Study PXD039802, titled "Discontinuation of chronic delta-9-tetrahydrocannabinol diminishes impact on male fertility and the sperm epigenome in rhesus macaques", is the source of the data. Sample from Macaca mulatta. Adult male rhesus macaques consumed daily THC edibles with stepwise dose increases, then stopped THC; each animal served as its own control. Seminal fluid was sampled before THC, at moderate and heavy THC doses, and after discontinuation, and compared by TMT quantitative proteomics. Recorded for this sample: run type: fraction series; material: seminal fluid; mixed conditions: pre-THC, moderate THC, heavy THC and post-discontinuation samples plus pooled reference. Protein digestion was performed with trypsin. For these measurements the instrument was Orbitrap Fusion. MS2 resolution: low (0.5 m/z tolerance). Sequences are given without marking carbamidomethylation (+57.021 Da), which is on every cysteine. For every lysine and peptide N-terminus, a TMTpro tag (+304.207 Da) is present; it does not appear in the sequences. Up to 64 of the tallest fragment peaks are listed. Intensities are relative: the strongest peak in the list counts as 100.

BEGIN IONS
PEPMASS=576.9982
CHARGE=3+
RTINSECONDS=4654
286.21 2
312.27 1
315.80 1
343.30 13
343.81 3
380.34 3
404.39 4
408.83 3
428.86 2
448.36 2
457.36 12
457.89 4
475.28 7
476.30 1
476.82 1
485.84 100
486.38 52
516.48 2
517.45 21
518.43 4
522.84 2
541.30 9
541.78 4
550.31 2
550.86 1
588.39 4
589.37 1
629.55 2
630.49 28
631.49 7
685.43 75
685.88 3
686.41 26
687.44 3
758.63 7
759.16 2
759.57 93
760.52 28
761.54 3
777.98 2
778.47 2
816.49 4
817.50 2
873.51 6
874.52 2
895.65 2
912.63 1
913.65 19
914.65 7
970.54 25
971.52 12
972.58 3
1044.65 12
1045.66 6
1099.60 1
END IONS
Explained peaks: 312.27 -> y2 +HR, 475.28 -> y3 +Y, 588.39 -> y4 +L, 685.43 -> y5 +P, 343.30 -> y5++, 816.49 -> y6 +M, 408.83 -> y6++, 873.51 -> y7 +G, 970.54 -> y8 +P, 485.84 -> y8++, 1099.60 -> y9 +E, 550.31 -> y9++, 404.39 -> b1 +V, 517.45 -> b2 +I, 630.49 -> b3 +I, 759.57 -> b4 +E, 913.65 -> b6 +PG, 1044.65 -> b7 +M, 777.98 -> b11++, 541.30 -> y9-H2O++, 457.36 -> b6++ or y3-H2O, 476.30 -> y3 isotope, 518.43 -> b2 isotope, 589.37 -> y4 isotope, 631.49 -> b3 isotope, 760.52 -> b4 isotope, 817.50 -> y6 isotope, 874.52 -> y7 isotope, 914.65 -> b6 isotope, 971.52 -> y8 isotope, 1045.66 -> b7 isotope
Ranking: {"VIIEPGMPLYHR": "99%"}
Mods: only the fixed ones | Precursor error: +0.6 ppm | Intensity explained: 79% | Bond coverage: 11 of 11 | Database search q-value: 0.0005 | Observed mass: 1727.973 Da